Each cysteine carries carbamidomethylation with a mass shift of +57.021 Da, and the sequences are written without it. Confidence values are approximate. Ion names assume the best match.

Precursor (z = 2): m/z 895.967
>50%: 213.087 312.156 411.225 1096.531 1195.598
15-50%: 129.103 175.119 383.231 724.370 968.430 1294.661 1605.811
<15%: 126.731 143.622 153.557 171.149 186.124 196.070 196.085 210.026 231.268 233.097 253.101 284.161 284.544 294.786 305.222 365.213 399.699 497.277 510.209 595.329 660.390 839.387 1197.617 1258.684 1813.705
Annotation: [(175.119, "y1 +R"), (595.329, "y4 +EYK"), (724.370, "y5 +E"), (839.387, "y6 +D"), (968.430, "y7 +E"), (1096.531, "y8 +K"), (1195.598, "y9 +V"), (1294.661, "y10 +V"), (1605.811, "y13 +PDV"), (186.124, "b2 +GK"), (497.277, "b5 +PDV"), (213.087, "internal-PD"), (312.156, "internal-PDV"), (411.225, "internal-PDVV")]
Putative IDs:
* GKPDVVVKEDEEYKR 99%
Modifications: none
Elemental formula: C78H127N21O27
Share of listed intensity explained: 78%
Bond coverage: 9 of 14
Protein's organism: Mus musculus
Neutral mass: 1789.919 Da
Stretches of unproven order: G1-K2, P3-V5, E12-K14

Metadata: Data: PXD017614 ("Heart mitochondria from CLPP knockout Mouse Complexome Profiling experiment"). Origin (species): Mus musculus. Protease for the digest: trypsin. Instrument: Q Exactive. Processing: isotope clusters collapsed and converted to charge 1; other peaks left as measured.